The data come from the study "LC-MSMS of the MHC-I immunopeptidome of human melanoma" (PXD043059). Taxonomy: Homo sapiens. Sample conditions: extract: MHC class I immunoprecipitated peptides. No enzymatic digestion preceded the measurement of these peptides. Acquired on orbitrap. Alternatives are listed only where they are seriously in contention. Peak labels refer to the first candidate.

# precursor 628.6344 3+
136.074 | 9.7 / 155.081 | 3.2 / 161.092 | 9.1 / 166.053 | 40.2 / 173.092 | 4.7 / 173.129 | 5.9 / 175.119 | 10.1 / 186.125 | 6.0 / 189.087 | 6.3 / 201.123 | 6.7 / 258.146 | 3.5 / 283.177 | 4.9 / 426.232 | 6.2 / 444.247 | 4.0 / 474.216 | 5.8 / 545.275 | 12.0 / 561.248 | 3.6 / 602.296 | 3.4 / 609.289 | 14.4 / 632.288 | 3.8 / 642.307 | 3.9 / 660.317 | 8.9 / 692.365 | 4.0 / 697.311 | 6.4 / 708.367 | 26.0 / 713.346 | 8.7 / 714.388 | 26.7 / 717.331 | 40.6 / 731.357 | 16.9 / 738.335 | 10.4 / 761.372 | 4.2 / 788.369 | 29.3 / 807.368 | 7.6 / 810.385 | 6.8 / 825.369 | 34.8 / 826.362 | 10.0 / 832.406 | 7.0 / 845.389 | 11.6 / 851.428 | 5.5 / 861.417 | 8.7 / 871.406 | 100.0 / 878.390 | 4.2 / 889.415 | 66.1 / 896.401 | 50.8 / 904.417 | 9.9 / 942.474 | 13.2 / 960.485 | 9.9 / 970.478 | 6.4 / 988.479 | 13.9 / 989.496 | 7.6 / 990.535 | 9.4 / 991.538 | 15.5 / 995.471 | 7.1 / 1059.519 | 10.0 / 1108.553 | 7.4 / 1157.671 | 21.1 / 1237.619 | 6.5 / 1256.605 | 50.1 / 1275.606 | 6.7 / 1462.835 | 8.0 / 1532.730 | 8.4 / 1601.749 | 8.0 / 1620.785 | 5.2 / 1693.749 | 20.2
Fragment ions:
166.053,y1 +M[Oxidation]
609.289,y5
738.335,y6 +E
825.369,y7 +S
896.401,y8 +A
995.471,y9 +V
545.275,b5
602.296,b6 +G
717.331,b7 +D
788.369,b8 +A
889.415,b9 +T
988.479,b10 +V
1059.519,b11 +A
1275.606,b13 +SE
1532.730,b15 +KE
810.385,b16 2+ +S
201.123,y2-CH4SO
832.406,y8-CH4SO
878.390,y8-H2O
697.311,y14-NH3 2+
871.406,b9-H2O
970.478,b10-H2O
1601.749,b16-H2O
861.417,a9
960.485,a10
155.081,int. GP
173.092,int. AT
258.146,int. EK
444.247,int. KESV
474.216,int. SEKE
136.074,Y immonium
Candidate sequences: {"YRGPAGDATVASEKESVM[Oxidation]": "99%"}
Elemental formula: C78H126N22O30S
Precursor error: +4.4 ppm
Explained intensity: 60%
Bonds covered: 12 of 17
Protein: Neutral amino acid transporter B(0) (SLC1A5, Q15758)
Taxon: Homo sapiens
Order not fixed by the main ion series: Y1-A5, K14-E15